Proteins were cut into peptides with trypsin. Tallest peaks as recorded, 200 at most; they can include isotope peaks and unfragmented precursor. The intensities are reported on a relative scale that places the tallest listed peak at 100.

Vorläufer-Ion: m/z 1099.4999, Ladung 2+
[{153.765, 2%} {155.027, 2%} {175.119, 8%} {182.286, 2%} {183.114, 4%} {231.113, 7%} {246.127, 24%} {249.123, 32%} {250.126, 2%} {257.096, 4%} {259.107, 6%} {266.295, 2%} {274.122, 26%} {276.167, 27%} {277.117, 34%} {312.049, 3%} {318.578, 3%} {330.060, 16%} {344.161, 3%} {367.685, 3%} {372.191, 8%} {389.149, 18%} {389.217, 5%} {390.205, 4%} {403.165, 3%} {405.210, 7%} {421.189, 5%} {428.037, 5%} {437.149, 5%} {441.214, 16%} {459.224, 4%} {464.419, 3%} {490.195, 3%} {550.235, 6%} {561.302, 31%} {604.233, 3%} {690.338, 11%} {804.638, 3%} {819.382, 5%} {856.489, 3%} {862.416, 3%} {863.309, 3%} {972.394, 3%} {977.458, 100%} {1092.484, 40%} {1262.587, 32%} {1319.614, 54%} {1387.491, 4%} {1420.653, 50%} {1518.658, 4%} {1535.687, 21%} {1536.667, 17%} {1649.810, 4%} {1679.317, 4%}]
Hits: {"EFIC(cam)IDTGGIDGTEEGVETR": "near certain, 99%"}
Modifications: carbamidomethylation on C4
Calculated monoisotopic mass: 2196.9845 Da
Mass error: +0.3 ppm
Matched intensity: 80%
Bond coverage: 15 of 19
Measured neutral mass: 2196.985 Da
Order not fixed by the main ion series: E1-F2, G9-I10, G12-T13, G16-V17
Explained peaks: 175.119: y1, 246.127: internal IC(cam)-28, 249.123: a2, 250.126: a2 iso1, 259.107: b2-18, 274.122: internal IC(cam), 276.167: y2, 277.117: b2, 372.191: b3-18, 389.149: internal C(cam)ID, 390.205: b3, 405.210: y3, 421.189: internal FIC(cam), 490.195: internal C(cam)IDT, 550.235: b4, 561.302: y5, 690.338: y6, 819.382: y7, 977.458: y9, 1092.484: y10, 1262.587: y12, 1319.614: y13, 1420.653: y14, 1518.658: y15-17, 1535.687: y15